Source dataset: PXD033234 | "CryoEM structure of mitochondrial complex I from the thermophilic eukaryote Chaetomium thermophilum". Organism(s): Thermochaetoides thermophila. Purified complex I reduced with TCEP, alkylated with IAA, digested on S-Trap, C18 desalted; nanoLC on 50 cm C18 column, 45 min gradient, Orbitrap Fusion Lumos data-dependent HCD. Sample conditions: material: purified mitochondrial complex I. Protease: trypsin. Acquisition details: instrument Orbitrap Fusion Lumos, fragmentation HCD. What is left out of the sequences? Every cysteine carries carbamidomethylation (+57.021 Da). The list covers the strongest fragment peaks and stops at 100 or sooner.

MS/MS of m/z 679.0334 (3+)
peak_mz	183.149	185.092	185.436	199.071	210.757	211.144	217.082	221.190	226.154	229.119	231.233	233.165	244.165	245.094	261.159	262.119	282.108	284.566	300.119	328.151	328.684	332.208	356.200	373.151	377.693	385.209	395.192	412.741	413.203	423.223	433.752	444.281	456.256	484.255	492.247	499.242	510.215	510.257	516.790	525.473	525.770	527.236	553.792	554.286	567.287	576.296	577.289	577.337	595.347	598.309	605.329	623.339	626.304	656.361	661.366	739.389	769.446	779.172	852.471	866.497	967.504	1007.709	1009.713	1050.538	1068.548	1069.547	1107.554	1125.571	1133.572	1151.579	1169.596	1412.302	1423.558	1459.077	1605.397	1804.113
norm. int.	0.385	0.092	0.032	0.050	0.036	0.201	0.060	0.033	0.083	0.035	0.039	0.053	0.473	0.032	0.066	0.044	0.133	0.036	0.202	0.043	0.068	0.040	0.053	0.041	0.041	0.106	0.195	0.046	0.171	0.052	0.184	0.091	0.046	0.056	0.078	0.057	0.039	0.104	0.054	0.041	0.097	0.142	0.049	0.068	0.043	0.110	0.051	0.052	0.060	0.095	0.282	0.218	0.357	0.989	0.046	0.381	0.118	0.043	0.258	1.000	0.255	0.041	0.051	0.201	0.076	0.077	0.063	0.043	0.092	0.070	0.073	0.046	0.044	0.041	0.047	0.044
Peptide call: FNQHVLLDTTPLPDSIPK 0.99
Modified residues: none | Theoretical neutral mass: 2034.0786 Da | Matched intensity: 75% | Bonds covered: 12 of 17 | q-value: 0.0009 | Protein match: NADH-ubiquinone oxidoreductase (CTHT_0010950, G0S0R3) | Taxon: Chaetomium thermophilum | Neutral mass: 2034.078 Da | Residues whose order the peaks leave open: F1-N2, Q3-H4, P13-D14, S15-I16, P17-K18
Peaks accounted for: 183.149 PL-CO internal, 199.071 DT-H2O internal, 211.144 PL internal, 217.082 DT internal, 226.154 y2-H2O, 229.119 LD internal, 244.165 y2, 245.094 b2-NH3, 262.119 b2, 282.108 PDS-H2O internal, 300.119 PDS internal, 328.684 y6++, 373.151 b3-NH3, 413.203 LPDS internal, 423.223 PLPD internal, 433.752 y8++, 444.281 y4, 484.255 b8++, 499.242 a4, 510.257 PLPDS internal, 525.770 b9-H2O++, 527.236 b4, 576.296 b10-H2O++, 598.309 a5, 623.339 PLPDSI internal, 626.304 b5, 656.361 y6, 739.389 b6, 769.446 y7, 852.471 b7, 866.497 y8, 967.504 b8, 1050.538 b9-H2O, 1068.548 b9, 1069.547 b9 M+1, 1151.579 b10-H2O, 1169.596 b10